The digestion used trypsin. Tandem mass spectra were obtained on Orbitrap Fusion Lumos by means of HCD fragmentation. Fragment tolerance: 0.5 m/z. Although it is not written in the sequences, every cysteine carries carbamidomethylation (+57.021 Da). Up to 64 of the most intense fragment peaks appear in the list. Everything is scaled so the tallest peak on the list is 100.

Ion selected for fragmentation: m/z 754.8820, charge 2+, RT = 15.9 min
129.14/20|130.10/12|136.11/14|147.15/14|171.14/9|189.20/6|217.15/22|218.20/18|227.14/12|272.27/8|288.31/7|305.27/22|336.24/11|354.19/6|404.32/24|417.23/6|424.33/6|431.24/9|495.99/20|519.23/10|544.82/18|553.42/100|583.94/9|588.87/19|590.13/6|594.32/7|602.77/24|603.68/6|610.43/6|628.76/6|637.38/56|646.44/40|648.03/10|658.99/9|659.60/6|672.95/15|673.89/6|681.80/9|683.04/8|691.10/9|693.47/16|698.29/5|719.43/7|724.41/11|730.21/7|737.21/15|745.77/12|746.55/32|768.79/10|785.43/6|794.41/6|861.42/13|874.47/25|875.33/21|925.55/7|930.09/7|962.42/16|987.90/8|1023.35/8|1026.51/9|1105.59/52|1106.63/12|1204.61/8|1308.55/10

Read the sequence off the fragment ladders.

Precursor: m/z 754.8820; charge: 2+; neutral mass: 1507.749 Da.

Take water plus a proton (19.018) as the start and read the y series from the C-terminus:
y1 147.15: +128.13 = K/Q
y2 218.20: +71.05 = A
y3 305.27: +87.07 = S
y4 404.32: +99.05 = V
y5 519.23: +114.91 = D
y7 785.43: +266.20 = possibly E + H
From the last y ion to the whole peptide (MH+): 723.33 = an unresolved gap

b series from the N-terminal end, starting value H+ (1.007):
b(n) 424.33: +423.32 = an unresolved gap
b(n) 610.43: +186.10 = W
b(n) 724.41: +113.98 = N
b(n) 861.42: +137.01 = H
b(n) 1105.59: +244.17 = possibly D + E, or F + P, or L/I + M, or M(+15.99) + P
b(n) 1204.61: +99.02 = V
Difference between MH+ less water and the last b ion: 286.14 = an unresolved gap

Between the cleavages of b 861.42 and y 519.23, by the precursor mass: 129.11 = E

Reading, N- to C-terminus: (423.32 Da)WNHEDVSA(K/Q) (unresolved stretches are given as masses).

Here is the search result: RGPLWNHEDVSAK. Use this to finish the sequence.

423.32 = RGPL (calculated 423.259)
Peptide mass: 1507.753 Da (calculated).

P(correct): 99%
Ions assigned:
- a1 or y1-H2O, 129.14
- y1, 147.15
- y2, 218.20
- y3-NH3, 288.31
- y3, 305.27
- y4, 404.32
- b4, 424.33
- b7²⁺, 431.24
- b8²⁺, 495.99
- y5, 519.23
- b9²⁺, 553.42
- b5, 610.43
- b11-H2O²⁺, 637.38
- b11²⁺, 646.44
- b6, 724.41
- p-H2O²⁺, 745.77
- y7, 785.43
- b7, 861.42
- b9, 1105.59
- b9 M+1, 1106.63
- b10, 1204.61